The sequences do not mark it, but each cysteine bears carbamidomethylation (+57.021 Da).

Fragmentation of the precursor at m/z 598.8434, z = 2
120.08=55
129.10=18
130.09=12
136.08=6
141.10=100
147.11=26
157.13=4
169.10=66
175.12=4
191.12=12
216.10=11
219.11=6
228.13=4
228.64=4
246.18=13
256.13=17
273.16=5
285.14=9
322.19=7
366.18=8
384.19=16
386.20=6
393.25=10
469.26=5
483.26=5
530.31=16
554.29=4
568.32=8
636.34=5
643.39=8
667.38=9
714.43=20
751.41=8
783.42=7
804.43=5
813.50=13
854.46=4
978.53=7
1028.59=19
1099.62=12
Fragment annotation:
y1 +K 147.11
y2 +V 246.18
y3 +F 393.25
y4 +H 530.31
y5 +L 643.39
y6 +A 714.43
y7 +V 813.50
y9 +SQ 1028.59
y10 +A 1099.62
b2 +PA 169.10
b3 +S 256.13
b4 +Q 384.19
b5 +V 483.26
b6 +A 554.29
b7 +L 667.38
b8 +H 804.43
y1-H2O 129.10
y1-NH3 130.09
b4-H2O 366.18
a2 141.10
a3 228.13
int(SQ) 216.10
int(HF) 285.14
int(ALH) 322.19
int(ASQV) 386.20
int(ALHF) 469.26
imm(F) 120.08
Suggested sequence: PASQVALHFVK (confidence 0.99)
Formula: C56H89N15O14
Calculated monoisotopic mass: 1195.6713 Da
Error: +0.8 ppm
Bond coverage: 10 of 10
Specificity: one end was not made by the enzyme

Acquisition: Enzyme: trypsin. How were the spectra acquired? On Q Exactive HF, using HCD.